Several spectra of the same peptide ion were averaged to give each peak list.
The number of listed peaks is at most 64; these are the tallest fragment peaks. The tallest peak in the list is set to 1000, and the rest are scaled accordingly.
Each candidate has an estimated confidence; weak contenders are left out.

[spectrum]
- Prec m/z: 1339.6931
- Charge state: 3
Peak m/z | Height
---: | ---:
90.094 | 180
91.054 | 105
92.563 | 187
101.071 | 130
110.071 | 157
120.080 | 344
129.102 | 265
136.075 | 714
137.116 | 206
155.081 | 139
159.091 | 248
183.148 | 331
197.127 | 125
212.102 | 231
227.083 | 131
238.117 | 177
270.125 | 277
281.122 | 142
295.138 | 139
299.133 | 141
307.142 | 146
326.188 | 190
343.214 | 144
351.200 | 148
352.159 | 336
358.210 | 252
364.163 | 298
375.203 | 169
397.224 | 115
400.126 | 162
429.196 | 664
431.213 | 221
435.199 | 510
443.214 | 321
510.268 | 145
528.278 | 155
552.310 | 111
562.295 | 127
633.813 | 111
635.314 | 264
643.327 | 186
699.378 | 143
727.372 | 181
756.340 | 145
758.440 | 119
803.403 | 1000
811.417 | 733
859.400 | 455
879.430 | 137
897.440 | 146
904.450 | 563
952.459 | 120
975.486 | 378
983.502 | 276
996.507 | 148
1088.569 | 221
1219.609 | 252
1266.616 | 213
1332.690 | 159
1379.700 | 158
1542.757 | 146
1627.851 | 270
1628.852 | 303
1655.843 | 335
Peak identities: 101.071: Imm-Q; 120.080: Imm-F; 129.102: y1-H2O; 136.075: Imm-Y; 212.102: int(PGG); 299.133: int(PGGS); 307.142: y2; 358.210: int(PLF); 364.163: y3; 400.126: b3; 435.199: y4; 633.813: b12^2; 635.314: y6; 756.340: b6; 803.403: y8; 904.450: y9; 952.459: b8; 975.486: y10; 1088.569: y11; 1266.616: b12; 1379.700: b13; 1542.757: b14; 1627.851: a15; 1628.852: a15 isotope; 1655.843: b15
Assignment: C(pyrocam)QQVTRPVASVGLYIPGGSAPLFSTVLM(ox)LATPASIAGC(cam)K
Confidence: fair, 80%
Alternative assignments: n/a

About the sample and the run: Sample from Escherichia coli. MS/MS fragmentation: HCD.